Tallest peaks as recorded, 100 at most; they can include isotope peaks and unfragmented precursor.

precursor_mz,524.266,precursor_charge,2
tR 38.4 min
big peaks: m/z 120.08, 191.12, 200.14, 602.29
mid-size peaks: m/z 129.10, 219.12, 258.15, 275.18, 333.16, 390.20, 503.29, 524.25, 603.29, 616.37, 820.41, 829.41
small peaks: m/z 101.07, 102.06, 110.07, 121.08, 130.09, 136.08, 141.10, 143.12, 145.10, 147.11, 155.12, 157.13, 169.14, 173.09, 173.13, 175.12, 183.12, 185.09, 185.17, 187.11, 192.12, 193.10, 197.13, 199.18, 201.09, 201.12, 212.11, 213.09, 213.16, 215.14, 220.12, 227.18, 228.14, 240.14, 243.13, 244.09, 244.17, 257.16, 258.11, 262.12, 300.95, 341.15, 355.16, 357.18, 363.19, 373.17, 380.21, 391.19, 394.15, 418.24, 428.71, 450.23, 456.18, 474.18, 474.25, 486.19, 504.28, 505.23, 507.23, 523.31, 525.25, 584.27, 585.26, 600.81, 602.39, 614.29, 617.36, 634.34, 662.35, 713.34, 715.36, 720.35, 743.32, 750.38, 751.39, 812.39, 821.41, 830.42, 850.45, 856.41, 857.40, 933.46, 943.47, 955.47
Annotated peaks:
* 147.11 = y1+
* 391.19 = y3+
* 505.23 = y4+
* 602.29 = y5+
* 829.41 = y7+
* 219.12 = b2+
* 333.16 = b3+
* 129.10 = y1-H2O+
* 130.09 = y1-NH3+
* 373.17 = y3-H2O+
* 584.27 = y5-H2O+
* 585.26 = y5-NH3+
* 812.39 = y7-NH3+
* 191.12 = a2+
* 341.15 = PNE internal
* 456.18 = PNED internal
* 102.06 = imm E
* 120.08 = imm F
* 121.08 = imm F isotope
* 192.12 = a2+ isotope
* 603.29 = y5+ isotope
* 830.42 = y7+ isotope
Leading candidate: AFNIPNEDK (prob. 99%)
Modifications: none
Cleavages seen: 6 of 8
Residues the ladder does not order: A1-F2, E7-D8
Likely interfering peptide: IEKPDTGDVLIDQK, charge 3, m/z 524.29; its peaks: y2+ 275.18, y3+ 390.20, y4+ 503.29, y5+ 616.37, b8+ 856.41

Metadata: The sample: material: bacterial cells; medium: meat simulation medium; time: exponential growth phase. Enzymatic digestion was performed using trypsin. MS2 spectra: HCD, acquired on Q Exactive HF-X.